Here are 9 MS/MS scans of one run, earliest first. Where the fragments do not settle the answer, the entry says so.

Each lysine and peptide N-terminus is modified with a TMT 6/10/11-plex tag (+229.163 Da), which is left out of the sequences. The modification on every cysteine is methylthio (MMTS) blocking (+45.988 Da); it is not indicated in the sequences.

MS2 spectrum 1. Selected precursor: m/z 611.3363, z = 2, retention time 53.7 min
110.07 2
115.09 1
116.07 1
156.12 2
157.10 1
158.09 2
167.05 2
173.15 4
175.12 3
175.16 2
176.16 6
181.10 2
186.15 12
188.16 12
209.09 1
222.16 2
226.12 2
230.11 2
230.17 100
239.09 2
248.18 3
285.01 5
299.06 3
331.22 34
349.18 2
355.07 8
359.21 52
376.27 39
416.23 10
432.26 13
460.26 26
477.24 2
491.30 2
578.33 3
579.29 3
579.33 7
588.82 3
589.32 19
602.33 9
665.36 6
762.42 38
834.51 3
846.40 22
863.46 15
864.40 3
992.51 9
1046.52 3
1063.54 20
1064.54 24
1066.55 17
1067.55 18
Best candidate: ETPSSDK [95%]
Monoisotopic mass: 1220.6654 Da
Protein: DNA repair protein XRCC4 (Xrcc4, A0A8I5Y5Z6)
Protein positions: 229-235
Labelled peaks:
  230.17 tag ion
  331.22 a1+
  359.21 b1+
  376.27 y1+
  432.26 a2+
  460.26 b2+
  491.30 y2+
  578.33 y3+
  602.33 prec-H2O++
  665.36 y4+
  762.42 y5+
  846.40 b6+
  863.46 y6+

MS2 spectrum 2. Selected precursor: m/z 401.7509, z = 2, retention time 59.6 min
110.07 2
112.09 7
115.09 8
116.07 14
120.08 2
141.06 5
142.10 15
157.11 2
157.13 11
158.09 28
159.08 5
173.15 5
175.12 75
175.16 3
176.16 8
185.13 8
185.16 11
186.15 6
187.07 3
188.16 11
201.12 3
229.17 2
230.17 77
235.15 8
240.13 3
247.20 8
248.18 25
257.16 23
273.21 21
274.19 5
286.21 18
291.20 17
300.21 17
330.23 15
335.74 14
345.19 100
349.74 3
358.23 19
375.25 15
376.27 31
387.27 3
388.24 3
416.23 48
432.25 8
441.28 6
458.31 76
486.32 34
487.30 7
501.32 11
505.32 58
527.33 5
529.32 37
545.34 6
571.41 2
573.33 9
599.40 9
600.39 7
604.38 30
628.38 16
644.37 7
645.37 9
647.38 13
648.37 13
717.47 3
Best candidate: no peptide assigned

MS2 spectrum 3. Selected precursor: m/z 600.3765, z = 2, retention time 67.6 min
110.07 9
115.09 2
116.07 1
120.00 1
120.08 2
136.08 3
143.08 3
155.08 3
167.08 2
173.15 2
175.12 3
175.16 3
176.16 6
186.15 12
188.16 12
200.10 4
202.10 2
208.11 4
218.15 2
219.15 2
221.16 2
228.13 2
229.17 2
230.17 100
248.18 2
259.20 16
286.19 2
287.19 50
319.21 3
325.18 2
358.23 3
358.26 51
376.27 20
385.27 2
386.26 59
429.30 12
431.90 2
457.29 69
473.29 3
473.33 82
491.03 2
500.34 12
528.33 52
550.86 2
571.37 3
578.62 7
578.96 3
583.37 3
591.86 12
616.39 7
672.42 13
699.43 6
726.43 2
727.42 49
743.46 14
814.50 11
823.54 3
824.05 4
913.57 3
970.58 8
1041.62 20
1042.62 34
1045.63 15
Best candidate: GAVAPQAK [40%]
Labelled peaks:
  230.17 tag ion
  259.20 a1+
  287.19 b1+
  358.23 b2+
  358.26 y1-H2O+
  376.27 y1+
  429.30 a3+
  457.29 b3+
  500.34 a4+
  528.33 b4+
  591.86 prec-NH3++
  672.42 y4+
  726.43 y5-NH3+
  743.46 y5+
  913.57 y7+

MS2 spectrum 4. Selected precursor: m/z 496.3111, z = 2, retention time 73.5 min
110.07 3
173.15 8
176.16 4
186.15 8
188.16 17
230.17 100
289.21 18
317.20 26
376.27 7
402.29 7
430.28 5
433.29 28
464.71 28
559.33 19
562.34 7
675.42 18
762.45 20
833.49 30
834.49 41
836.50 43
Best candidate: no reliable match

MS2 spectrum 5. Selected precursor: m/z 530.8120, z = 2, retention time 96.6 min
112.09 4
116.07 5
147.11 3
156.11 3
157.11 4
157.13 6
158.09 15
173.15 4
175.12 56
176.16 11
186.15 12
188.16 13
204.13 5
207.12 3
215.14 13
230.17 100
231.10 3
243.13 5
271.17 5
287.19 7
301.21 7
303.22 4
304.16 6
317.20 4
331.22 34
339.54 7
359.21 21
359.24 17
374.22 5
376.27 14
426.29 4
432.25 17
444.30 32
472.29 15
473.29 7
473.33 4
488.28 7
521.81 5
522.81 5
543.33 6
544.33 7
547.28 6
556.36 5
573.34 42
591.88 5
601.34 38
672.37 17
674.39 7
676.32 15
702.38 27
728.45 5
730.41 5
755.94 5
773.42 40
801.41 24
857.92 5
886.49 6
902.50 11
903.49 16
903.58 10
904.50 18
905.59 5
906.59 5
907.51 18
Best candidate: TLEEAIR [75%]
Labelled peaks:
  112.09 Imm-R-NH3
  157.11 y1-H2O+
  158.09 y1-NH3+
  175.12 y1+
  230.17 tag ion
  271.17 y2-NH3+
  303.22 a1+
  331.22 b1+
  359.24 y3+
  426.29 b2-H2O+
  444.30 b2+
  488.28 y4+
  521.81 prec-H2O++
  573.34 b3+
  674.39 a4+
  702.38 b4+
  730.41 y6+
  773.42 b5+

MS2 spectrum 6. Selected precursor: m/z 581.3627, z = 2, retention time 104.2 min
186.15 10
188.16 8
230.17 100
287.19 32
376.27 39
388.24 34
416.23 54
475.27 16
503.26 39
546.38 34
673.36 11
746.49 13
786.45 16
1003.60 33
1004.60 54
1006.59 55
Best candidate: GESLGIK [90%]
Monoisotopic mass: 1160.7171 Da
Labelled peaks:
  230.17 tag ion
  287.19 b1+
  376.27 y1+
  388.24 a2+
  416.23 b2+
  475.27 a3+
  503.26 b3+
  546.38 y3+
  673.36 b5+
  746.49 y5+
  786.45 b6+

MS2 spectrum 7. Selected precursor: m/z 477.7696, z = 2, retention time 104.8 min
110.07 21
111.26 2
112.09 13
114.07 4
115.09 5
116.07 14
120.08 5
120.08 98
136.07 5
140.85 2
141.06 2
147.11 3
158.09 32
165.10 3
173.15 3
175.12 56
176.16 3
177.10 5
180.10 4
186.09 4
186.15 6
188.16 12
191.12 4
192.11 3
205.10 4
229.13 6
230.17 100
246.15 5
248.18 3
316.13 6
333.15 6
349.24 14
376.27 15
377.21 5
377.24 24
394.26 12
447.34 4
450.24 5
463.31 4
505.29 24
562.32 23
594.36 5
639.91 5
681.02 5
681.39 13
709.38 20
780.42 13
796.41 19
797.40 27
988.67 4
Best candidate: none found

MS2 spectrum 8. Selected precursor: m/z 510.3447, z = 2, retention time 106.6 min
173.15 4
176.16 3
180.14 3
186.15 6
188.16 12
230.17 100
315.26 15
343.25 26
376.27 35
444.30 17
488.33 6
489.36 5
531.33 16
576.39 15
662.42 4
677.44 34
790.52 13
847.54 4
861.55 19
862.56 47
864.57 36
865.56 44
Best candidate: none found

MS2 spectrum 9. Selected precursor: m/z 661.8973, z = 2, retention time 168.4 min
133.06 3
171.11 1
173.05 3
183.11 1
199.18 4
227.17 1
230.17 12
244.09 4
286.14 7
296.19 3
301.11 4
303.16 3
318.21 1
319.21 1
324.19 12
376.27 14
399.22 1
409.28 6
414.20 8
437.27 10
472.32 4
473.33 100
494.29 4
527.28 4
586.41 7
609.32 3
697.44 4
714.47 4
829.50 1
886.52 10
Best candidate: no peptide assigned

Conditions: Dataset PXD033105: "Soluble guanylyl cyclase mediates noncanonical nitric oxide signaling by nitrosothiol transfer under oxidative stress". The study's record names Mus musculus and Rattus norvegicus. Proteins were digested with trypsin. Acquired on Q Exactive HF.